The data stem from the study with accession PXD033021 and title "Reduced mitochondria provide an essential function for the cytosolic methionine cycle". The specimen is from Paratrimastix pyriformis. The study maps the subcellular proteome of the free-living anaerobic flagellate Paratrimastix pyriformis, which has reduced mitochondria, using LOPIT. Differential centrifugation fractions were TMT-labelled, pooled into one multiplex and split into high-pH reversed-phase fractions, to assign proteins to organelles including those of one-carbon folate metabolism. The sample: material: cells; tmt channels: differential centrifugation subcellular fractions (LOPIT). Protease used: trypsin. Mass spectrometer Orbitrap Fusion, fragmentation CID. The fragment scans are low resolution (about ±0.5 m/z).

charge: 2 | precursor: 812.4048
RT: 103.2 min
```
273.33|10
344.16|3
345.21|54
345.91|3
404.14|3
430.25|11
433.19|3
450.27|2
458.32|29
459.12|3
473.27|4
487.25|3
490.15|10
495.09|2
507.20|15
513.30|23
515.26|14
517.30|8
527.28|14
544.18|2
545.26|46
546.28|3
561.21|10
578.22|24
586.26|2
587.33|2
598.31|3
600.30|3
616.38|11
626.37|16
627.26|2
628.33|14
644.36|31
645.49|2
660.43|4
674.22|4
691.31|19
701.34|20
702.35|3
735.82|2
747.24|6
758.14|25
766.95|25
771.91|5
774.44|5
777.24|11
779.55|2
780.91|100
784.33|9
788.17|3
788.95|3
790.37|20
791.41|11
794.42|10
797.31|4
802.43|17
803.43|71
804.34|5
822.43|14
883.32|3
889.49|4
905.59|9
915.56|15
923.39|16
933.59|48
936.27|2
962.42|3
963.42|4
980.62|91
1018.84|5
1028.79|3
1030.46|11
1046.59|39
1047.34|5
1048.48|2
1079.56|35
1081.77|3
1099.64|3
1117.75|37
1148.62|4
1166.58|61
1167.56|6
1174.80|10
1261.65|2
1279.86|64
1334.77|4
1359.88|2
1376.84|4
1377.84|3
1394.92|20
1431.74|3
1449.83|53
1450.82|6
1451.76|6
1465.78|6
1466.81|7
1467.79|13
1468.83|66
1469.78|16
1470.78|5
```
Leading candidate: [+229.1629]-DLSVGTMIAGC[+57.0215]DR
Match probability: 99%
Other contenders: none
Modifications: a TMT 6/10/11-plex tag on the N-terminus and carbamidomethylation on C11
Elemental formula: C63[13C]4H115N18[15N]O23S2
Share of listed intensity explained: 64%
Protein's organism: Paratrimastix pyriformis
Precursor neutral mass: 1622.795 Da
Fragment ions: 450.27: y3, 507.20: y4, 578.22: y5, 691.31: y6, 822.43: y7, 923.39: y8, 980.62: y9, 1079.56: y10, 1166.58: y11, 1279.86: y12, 345.21: b1, 458.32: b2, 545.26: b3, 644.36: b4, 701.34: b5, 802.43: b6, 933.59: b7, 1046.59: b8, 1117.75: b9, 1174.80: b10, 1334.77: b11, 1449.83: b12, 433.19: y3-NH3, 490.15: y4-NH3, 561.21: y5-NH3, 674.22: y6-NH3, 962.42: y9-H2O, 963.42: y9-NH3, 1148.62: y11-H2O, 1261.65: y12-H2O, 527.28: b3-H2O, 626.37: b4-H2O, 915.56: b7-H2O, 1099.64: b9-H2O, 1431.74: b12-H2O, 430.25: a2, 517.30: a3, 616.38: a4, 774.44: a6, 803.43: p-H2O++, 546.28: b3 M+1, 627.26: b4-H2O M+1, 645.49: b4 M+1, 702.35: b5 M+1, 1167.56: y11 M+1, 1450.82: b12 M+1